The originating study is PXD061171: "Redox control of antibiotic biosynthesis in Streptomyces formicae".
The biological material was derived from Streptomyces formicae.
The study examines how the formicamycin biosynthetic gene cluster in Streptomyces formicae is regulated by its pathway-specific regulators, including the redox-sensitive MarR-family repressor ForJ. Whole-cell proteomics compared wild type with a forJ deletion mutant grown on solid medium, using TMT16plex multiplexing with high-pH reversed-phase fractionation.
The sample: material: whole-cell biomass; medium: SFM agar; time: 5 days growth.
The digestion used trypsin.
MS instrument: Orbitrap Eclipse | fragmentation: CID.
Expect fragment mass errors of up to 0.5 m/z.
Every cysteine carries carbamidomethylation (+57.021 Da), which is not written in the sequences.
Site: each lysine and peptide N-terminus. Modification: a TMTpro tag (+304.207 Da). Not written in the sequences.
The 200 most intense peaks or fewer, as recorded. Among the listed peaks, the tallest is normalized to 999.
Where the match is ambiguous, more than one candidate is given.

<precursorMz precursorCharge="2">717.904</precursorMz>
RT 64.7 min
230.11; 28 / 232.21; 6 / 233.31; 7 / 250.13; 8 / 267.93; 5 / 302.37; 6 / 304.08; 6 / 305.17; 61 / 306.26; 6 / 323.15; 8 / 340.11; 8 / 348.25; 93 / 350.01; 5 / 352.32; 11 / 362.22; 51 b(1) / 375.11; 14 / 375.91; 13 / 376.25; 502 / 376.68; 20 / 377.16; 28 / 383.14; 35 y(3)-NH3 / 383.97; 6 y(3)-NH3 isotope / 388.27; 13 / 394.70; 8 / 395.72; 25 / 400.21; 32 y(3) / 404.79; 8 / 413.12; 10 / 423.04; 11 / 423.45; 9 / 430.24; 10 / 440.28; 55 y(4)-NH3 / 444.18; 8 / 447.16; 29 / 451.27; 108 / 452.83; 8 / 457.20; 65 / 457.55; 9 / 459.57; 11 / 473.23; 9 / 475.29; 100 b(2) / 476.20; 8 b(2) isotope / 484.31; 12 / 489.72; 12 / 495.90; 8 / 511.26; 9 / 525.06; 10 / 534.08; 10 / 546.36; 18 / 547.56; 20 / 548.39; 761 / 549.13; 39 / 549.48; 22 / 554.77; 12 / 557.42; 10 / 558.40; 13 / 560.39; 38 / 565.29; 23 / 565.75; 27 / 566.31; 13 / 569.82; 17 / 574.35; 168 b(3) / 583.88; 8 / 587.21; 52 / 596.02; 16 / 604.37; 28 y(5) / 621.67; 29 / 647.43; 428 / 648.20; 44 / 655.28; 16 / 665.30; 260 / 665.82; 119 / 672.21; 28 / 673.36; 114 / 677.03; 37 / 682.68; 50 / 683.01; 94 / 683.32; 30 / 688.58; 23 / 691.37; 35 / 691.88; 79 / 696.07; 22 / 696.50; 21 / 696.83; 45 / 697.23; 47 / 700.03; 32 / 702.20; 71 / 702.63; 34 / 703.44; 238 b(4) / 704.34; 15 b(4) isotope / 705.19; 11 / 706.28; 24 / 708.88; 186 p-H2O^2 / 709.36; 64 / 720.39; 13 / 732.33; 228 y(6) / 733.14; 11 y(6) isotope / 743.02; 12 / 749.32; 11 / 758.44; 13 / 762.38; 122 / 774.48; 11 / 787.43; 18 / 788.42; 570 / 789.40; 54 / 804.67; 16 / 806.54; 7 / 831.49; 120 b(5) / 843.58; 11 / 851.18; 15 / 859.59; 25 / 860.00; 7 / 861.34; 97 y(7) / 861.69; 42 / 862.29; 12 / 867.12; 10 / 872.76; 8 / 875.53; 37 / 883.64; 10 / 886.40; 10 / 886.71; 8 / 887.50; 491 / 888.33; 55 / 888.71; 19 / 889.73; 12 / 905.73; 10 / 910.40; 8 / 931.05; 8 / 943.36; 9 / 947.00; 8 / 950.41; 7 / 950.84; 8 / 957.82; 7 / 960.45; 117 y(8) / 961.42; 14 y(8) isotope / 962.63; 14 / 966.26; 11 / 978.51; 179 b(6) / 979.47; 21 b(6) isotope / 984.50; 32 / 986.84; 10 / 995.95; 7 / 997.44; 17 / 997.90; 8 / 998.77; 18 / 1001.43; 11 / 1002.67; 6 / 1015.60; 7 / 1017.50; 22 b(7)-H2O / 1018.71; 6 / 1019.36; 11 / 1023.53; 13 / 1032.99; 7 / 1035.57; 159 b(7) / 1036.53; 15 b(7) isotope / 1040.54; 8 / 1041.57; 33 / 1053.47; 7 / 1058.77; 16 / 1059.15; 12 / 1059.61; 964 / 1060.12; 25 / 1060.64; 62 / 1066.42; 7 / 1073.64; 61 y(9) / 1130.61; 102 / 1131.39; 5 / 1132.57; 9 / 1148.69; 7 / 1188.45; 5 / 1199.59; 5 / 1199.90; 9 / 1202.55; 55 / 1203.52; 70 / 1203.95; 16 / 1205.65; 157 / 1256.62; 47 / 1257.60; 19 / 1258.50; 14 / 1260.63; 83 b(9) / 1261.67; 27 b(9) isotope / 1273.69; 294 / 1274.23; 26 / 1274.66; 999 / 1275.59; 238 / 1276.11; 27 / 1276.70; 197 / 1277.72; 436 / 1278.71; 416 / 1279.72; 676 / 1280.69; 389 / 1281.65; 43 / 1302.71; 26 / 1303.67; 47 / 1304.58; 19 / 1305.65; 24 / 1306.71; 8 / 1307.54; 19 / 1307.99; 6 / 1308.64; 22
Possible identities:
* GLVEQFGPQR | 90%
Modified residues: only the fixed ones; Chemical formula: C58[13C]7H104N16[15N]2O18; Calculated monoisotopic mass: 1433.7952 Da; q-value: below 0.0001; Protein match: Acetoin dehydrogenase E1 component beta-subunit (KY5_0305, A0A291Q1C3); Location: 41-50; Species: Streptomyces formicae; Order not shown by the fragments: P8-Q9